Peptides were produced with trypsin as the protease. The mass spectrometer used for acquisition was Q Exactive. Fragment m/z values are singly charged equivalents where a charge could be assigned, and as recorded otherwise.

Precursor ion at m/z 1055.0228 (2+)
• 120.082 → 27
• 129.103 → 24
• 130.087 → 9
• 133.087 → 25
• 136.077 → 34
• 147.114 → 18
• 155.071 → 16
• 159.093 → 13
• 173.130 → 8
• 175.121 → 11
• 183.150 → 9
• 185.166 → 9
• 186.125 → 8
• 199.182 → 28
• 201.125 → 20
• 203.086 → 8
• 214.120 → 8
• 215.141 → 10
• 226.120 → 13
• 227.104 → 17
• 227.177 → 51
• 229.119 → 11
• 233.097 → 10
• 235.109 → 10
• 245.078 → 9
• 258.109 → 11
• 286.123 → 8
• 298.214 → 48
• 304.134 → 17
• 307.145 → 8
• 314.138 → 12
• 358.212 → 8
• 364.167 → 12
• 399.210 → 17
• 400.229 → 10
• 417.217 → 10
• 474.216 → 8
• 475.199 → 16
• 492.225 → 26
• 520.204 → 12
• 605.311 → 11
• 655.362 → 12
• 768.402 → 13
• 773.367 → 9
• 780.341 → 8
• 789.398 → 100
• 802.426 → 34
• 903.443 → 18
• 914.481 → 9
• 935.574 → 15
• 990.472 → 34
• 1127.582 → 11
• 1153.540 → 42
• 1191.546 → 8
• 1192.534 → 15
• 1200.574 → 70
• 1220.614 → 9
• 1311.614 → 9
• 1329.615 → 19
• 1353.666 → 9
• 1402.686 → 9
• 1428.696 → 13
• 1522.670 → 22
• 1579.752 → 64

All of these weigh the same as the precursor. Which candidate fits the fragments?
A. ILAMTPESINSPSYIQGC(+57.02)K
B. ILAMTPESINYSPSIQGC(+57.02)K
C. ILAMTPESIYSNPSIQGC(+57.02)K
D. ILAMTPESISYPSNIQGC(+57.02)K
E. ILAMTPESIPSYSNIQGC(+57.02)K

C

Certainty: high, 99%
Ions assigned: 129.10: y1-H2O | 130.09: y1-NH3 | 136.08: immonium Y | 147.11: y1 | 173.13: internal SI-CO | 199.18: a2 | 201.13: internal SI | 203.09: internal AM | 227.10: internal PE | 227.18: b2 | 233.10: internal MT | 286.12: internal AMT-H2O | 298.21: b3 | 304.13: internal AMT | 307.15: y2 | 314.14: internal PES | 364.17: y3 | 417.22: internal LAMT | 474.22: y4-H2O | 475.20: y4-NH3 | 492.23: y4 | 605.31: y5 | 789.40: y7 | 903.44: y8 | 990.47: y9 | 1153.54: y10 | 1353.67: y12 | 1579.75: y14